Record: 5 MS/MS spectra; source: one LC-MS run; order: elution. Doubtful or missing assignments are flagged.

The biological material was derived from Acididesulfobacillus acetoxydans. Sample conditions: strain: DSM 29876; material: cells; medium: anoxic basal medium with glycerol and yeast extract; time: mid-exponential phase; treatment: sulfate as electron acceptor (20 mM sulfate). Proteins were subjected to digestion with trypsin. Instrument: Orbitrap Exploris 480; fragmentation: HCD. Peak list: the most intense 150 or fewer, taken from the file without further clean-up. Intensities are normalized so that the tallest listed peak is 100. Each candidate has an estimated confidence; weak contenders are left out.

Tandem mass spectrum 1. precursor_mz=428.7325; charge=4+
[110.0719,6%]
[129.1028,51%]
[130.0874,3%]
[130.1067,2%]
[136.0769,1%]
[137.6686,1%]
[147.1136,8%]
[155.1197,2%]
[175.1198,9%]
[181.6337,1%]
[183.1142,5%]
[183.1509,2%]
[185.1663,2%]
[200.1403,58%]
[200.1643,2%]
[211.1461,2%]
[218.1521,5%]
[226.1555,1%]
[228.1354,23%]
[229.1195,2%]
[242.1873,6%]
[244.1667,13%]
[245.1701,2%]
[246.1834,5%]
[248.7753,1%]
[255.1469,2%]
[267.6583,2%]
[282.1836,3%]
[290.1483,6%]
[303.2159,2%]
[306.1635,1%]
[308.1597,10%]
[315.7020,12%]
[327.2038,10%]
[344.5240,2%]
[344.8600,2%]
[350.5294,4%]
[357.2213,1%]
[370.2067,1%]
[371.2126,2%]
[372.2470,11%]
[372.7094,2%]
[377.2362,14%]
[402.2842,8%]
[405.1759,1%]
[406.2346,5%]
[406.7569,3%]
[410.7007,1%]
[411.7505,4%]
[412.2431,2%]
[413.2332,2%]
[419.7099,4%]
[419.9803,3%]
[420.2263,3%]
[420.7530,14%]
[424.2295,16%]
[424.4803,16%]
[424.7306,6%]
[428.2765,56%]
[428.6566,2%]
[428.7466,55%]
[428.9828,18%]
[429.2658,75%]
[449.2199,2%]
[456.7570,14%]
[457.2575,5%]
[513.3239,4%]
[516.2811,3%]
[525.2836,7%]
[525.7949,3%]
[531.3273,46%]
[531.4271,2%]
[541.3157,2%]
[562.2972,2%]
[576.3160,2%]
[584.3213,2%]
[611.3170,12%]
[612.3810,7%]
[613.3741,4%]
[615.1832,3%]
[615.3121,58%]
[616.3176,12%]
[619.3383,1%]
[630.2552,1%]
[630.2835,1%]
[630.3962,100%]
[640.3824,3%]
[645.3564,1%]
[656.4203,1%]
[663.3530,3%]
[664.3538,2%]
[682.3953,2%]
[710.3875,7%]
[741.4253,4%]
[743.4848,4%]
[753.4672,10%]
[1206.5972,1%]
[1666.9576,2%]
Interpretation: YRELTHTARPSGAPR
Conf.: highly likely
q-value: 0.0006
Annotated peaks: 424.4803 (p-NH3 4+), 424.2295 (p-H2O 4+), 456.7570 (y9 2+), 175.1198 (y1), 525.2836 (y10 2+), 110.0719 (immonium H), 424.7306 (p-NH3 4+ isotope), 457.2575 (y9 2+ isotope), 406.2346 (y8 2+), 350.5294 (y10 3+), 516.2811 (y10-H2O 2+), 663.3530 (b5), 255.1469 (y2-NH3), 584.3213 (y6), 562.2972 (b4), 449.2199 (b3), 664.3538 (b5 isotope), 136.0769 (immonium Y)

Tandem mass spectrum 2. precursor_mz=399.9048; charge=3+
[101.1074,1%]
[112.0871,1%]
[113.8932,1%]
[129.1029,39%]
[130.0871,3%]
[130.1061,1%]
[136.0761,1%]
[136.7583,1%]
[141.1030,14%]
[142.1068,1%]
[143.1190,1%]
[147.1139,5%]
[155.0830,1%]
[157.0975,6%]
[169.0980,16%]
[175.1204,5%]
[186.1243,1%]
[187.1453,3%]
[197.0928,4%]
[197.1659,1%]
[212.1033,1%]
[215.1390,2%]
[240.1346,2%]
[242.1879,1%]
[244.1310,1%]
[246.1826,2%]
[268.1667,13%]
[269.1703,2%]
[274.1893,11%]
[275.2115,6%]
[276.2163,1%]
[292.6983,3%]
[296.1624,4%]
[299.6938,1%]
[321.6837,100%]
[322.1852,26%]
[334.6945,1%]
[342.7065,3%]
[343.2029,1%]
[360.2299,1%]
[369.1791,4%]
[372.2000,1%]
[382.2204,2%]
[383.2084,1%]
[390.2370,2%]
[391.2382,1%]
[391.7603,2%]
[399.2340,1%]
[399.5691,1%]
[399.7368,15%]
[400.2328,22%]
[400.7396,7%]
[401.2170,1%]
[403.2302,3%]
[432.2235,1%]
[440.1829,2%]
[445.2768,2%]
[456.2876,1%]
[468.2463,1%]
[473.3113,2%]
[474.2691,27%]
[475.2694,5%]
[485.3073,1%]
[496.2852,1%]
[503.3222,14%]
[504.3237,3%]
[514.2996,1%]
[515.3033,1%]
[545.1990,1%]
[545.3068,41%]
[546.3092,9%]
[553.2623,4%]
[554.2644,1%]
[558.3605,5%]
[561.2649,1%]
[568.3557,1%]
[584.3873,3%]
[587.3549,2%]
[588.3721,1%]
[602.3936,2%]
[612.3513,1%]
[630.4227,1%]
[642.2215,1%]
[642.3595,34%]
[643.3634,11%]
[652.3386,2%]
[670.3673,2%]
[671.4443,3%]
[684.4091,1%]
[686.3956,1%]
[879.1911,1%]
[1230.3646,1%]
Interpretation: LKGTNPNINVK
Conf.: highly likely
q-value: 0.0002
Annotated peaks: 129.1029 (y1-H2O), 141.1030 (b3-H2O 2+), 147.1139 (y1), 130.0871 (y1-NH3), 342.7065 (y6 2+), 587.3549 (y5), 473.3113 (y4), 246.1826 (y2), 242.1879 (b2), 130.1061 (y1-H2O isotope), 684.4091 (y6), 343.2029 (y3-NH3), 101.1074 (immonium K), 514.2996 (b5), 360.2299 (y3), 456.2876 (y4-NH3)

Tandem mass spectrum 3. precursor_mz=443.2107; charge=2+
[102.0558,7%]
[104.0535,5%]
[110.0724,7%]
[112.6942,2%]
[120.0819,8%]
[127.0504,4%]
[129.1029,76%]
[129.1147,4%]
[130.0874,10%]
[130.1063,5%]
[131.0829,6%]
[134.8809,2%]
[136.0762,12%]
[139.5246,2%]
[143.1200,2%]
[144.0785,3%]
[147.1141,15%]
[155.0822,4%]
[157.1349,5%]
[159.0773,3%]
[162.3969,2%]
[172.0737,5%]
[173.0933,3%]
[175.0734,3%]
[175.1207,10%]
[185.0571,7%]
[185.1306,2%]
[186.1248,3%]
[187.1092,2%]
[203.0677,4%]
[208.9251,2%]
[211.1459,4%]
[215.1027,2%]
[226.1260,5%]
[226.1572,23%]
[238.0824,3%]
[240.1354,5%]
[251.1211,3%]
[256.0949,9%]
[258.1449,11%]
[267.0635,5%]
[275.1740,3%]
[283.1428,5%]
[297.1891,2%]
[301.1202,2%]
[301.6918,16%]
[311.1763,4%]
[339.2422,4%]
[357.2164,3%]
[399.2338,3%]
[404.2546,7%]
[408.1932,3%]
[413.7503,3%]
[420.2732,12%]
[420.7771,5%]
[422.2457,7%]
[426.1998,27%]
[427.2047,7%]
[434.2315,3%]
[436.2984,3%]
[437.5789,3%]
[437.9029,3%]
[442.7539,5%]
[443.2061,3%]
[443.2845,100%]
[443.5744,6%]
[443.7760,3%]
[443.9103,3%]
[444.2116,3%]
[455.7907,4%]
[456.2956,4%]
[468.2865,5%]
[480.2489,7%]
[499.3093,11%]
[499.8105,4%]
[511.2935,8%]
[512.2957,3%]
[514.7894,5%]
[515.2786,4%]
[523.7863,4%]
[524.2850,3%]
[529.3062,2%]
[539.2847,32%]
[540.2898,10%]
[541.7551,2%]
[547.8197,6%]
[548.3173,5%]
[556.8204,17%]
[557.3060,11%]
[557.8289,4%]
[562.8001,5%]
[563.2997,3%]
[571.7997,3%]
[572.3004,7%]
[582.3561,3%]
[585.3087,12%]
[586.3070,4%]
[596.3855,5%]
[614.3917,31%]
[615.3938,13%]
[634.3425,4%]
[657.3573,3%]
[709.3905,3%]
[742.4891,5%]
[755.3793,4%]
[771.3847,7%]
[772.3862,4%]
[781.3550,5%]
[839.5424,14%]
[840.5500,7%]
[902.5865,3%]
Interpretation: NGEYFQK
Conf.: highly likely
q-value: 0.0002
Annotated peaks: 129.1029 (y1-H2O), 147.1141 (y1), 585.3087 (y4), 136.0762 (immonium Y), 258.1449 (y2-NH3), 130.0874 (y1-NH3), 120.0819 (immonium F), 771.3847 (y6), 422.2457 (y3), 102.0558 (immonium E), 130.1063 (y1-H2O isotope), 172.0737 (b2), 586.3070 (y4 isotope), 772.3862 (y6 isotope), 275.1740 (y2), 144.0785 (a2), 301.1202 (b3)
Probable co-eluting peptide: EAKDLVDSAPKPIKEK, charge 4, m/z 442.75; its peaks: 404.2546 (y3), 444.2116 (b4), 614.3917 (y5), 742.4891 (y6), 839.5424 (y7)

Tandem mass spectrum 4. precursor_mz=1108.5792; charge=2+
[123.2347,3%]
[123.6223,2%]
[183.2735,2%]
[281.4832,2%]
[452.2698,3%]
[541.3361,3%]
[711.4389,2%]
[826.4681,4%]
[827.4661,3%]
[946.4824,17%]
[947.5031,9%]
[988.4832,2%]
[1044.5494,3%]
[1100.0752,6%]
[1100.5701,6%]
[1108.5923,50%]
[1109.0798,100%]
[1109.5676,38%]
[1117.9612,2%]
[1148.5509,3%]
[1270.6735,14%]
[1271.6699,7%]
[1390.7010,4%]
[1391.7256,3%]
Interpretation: KLALDVADNKSDPGEATTAATK
Conf.: about even
Annotated peaks: 946.4824 (y10), 1270.6735 (b12), 1271.6699 (b12 isotope), 1100.0752 (p-NH3 2+), 1100.5701 (p-NH3 2+ isotope), 826.4681 (b8), 1390.7010 (y14), 1148.5509 (y12), 541.3361 (b5), 827.4661 (b8 isotope), 1044.5494 (y21 2+), 711.4389 (b7)

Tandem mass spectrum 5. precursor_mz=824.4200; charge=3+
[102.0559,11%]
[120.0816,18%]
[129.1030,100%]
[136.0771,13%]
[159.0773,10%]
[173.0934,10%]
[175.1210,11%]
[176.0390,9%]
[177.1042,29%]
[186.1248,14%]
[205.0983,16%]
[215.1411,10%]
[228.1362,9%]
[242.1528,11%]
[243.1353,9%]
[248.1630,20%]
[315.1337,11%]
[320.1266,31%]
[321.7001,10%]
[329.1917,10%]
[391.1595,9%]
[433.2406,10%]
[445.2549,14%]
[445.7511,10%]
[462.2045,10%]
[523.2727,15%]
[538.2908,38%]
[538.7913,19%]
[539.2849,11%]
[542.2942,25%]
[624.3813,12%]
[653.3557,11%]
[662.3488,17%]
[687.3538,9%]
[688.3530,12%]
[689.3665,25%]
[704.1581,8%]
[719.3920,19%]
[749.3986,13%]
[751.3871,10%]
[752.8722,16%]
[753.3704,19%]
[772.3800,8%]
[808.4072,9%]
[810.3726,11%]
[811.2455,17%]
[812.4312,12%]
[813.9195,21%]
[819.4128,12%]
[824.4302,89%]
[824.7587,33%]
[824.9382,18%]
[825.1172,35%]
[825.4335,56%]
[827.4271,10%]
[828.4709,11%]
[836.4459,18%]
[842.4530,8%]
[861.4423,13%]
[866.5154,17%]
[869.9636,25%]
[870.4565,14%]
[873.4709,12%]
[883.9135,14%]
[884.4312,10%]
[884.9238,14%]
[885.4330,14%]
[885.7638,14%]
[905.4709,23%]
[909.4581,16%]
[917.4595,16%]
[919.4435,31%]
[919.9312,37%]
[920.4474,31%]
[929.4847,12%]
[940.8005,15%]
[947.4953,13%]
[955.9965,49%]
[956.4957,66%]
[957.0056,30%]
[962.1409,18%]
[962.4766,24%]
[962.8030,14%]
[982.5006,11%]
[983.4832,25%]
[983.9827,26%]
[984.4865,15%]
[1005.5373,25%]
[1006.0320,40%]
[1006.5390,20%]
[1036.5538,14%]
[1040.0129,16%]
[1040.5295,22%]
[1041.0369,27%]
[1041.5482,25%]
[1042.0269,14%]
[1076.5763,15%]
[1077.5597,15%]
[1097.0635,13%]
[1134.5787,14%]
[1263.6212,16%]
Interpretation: GFDAAVTAIETANLYRSLNTDTK
Conf.: highly likely
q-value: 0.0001
Annotated peaks: 129.1030 (y1-H2O), 824.4302 (p 3+), 956.4957 (y17 2+ isotope), 955.9965 (y17 2+), 1006.0320 (y18 2+ isotope), 824.7587 (p 3+ isotope), 320.1266 (b3), 957.0056 (y17 2+ 2nd isotope), 177.1042 (a2), 1005.5373 (y18 2+), 869.9636 (y15 2+), 689.3665 (y12-H2O 2+), 905.4709 (y16 2+), 1006.5390 (y18 2+ 2nd isotope), 248.1630 (y2), 120.0816 (immonium F), 205.0983 (b2), 1076.5763 (y20 2+), 861.4423 (y15-NH3 2+), 947.4953 (b18 2+), 136.0771 (immonium Y), 242.1528 (internal AAV), 102.0559 (immonium E), 462.2045 (b5), 173.0934 (y3-H2O 2+), 391.1595 (b4)